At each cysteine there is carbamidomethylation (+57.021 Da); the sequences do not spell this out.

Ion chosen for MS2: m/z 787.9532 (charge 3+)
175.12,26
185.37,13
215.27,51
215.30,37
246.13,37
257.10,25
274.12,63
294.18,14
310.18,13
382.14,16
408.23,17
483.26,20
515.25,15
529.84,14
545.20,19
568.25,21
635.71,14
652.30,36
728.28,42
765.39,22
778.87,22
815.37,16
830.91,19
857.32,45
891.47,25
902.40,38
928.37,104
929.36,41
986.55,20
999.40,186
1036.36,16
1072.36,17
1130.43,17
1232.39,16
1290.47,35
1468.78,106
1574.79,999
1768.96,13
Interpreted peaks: 294.18 y2+ | 408.23 y3+ | 568.25 y4+ | 728.28 y5+ | 857.32 y6+ | 928.37 y7+ | 999.40 y8+ | 1130.43 y9+ | 1290.47 y10+ | 274.12 b2+ | 1232.39 b9+ | 1036.36 y16-NH3++ | 246.13 a2+
Match: LCEEDHCQCMAAECCNFK (confidence 99%)
Modifications: only the fixed ones
Error: -1.4 ppm
Intensity explained: 27%
Cleavages seen: 10 of 17
Source protein: Complement C5 (c5, E7FCV2)
Precursor neutral mass: 2360.838 Da

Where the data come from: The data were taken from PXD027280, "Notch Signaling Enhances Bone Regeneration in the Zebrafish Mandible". The sample is from Danio rerio. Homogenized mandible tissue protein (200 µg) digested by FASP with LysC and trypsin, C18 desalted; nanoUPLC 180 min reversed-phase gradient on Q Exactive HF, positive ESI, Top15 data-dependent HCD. Protease used: trypsin. Instrument = Q Exactive HF. Where isotope peaks gave a fragment's charge, it was converted to its singly charged m/z.